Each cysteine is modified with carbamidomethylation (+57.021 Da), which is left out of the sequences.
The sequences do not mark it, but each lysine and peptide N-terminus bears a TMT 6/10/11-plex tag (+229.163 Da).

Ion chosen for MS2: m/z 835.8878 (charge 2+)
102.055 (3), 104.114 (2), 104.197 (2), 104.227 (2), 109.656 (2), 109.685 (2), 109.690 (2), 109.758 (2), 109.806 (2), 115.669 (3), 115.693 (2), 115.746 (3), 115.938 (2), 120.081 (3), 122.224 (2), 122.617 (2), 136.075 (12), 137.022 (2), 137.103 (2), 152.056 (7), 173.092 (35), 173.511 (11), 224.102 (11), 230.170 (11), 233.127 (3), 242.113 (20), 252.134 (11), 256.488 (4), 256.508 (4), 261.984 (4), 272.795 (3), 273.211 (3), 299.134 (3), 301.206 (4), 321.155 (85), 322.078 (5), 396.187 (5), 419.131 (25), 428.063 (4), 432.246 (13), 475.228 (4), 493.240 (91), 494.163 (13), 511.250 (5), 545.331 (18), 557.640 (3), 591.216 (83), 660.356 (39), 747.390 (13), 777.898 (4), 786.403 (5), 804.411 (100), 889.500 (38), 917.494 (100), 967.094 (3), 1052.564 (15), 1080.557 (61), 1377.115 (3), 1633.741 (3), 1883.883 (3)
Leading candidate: AMLDSGIYPPGS(ph)PG (confidence 99%)
PTMs: phosphorylation on S12; Chemical formula: C68[13C]4H113N15[15N]O25PS; Calculated mass: 1669.7626 Da; Mass error: -0.9 ppm; Explained intensity: 78%; Protein: SNARE-associated protein Snapin (SNAPIN, O95295); Protein positions: 122-135; Peptide ends: one end was not made by the enzyme; Order not fixed by the main ion series: P10-S12, P13-G14
Interpreted peaks: 136.08 [imm(Y)], 173.09 [y2], 230.17 [cleaved tag], 242.11 [y3-H3PO4], 252.13 [internal PPG], 273.21 [a1], 299.13 [y4-H3PO4], 301.21 [b1], 322.08 [y3-H2O], 396.19 [y5-H3PO4], 419.13 [internal PPGS(ph)], 432.25 [b2], 493.24 [y6-H3PO4], 494.16 [y5], 545.33 [b3], 591.22 [y6], 660.36 [b4], 747.39 [b5], 786.40 [b6-H2O], 804.41 [b6], 889.50 [a7], 917.49 [b7], 1052.56 [a8], 1080.56 [b8]

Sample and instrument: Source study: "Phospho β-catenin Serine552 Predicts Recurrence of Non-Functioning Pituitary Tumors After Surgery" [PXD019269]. The biological source of the sample is Homo sapiens. Phosphoproteomic comparison of non-functioning pituitary neuroendocrine tumours grouped as non-invasive/non-recurrent, invasive and recurrent, aiming to find phosphorylation markers of recurrence after surgery. Tumour lysates were pooled per subgroup, TMT 4-plex labelled, combined, fractionated into 12 fractions and each fraction run in duplicate. The sample: material: pituitary tumour tissue; clinical group: non-functioning pituitary tumour; extract: TiO2 phosphopeptide enrichment; tmt channels: non-invasive/non-recurrent (126), invasive (127, 129), recurrent (130); fraction: bRPLC fraction 5. The proteins had been digested by trypsin. How were the spectra acquired? On LTQ Orbitrap, using HCD.